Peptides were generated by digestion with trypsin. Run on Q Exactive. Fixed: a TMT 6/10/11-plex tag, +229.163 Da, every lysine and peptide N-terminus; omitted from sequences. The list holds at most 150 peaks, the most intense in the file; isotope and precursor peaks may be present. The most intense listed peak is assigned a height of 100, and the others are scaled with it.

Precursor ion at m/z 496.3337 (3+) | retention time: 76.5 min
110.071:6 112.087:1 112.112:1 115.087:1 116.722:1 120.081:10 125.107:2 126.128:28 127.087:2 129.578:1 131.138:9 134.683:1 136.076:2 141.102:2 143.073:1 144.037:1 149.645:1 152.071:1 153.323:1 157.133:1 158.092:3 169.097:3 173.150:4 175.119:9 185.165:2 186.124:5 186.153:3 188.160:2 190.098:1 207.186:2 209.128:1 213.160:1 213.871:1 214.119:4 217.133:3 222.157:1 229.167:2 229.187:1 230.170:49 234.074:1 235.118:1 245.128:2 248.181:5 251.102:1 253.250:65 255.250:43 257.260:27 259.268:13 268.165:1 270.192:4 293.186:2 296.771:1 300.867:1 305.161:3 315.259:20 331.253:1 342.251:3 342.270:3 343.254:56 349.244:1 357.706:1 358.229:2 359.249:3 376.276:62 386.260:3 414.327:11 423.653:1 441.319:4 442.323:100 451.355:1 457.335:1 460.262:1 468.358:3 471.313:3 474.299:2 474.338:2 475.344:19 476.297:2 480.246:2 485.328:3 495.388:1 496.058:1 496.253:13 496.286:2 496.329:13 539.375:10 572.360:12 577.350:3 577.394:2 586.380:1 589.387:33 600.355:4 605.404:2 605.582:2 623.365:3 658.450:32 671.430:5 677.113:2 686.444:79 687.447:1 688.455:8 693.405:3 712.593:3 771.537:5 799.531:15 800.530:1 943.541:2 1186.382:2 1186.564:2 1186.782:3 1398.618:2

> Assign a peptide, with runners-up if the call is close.
LVPFIVNVK (very strong)

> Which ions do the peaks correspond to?
120.081 = imm. F | 126.128 = reporter | 131.138 = reporter | 185.165 = IV-CO internal | 186.124 = VN-CO internal | 213.160 = IV internal | 214.119 = VN internal | 217.133 = PF-CO internal | 230.170 = whole tag | 245.128 = PF internal | 315.259 = a1 | 343.254 = b1 | 359.249 = y1-NH3 | 376.276 = y1 | 414.327 = a2 | 442.323 = b2 | 457.335 = y2-H2O | 475.344 = y2 | 496.329 = precursor^3+ | 539.375 = b3 | 572.360 = y3-NH3 | 589.387 = y3 | 658.450 = a4 | 671.430 = y4-NH3 | 686.444 = b4 | 687.447 = b4 13C | 688.455 = y4 | 771.537 = a5 | 799.531 = b5 | 800.530 = b5 13C

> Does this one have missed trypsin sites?
None present.

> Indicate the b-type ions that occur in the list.
b1, b2, b3, b4 and b5.

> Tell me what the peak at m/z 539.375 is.
m/z 539.375, ion b3, the first 3 residues (LVP), charge 1+.

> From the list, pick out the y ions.
y1, y2, y3 and y4.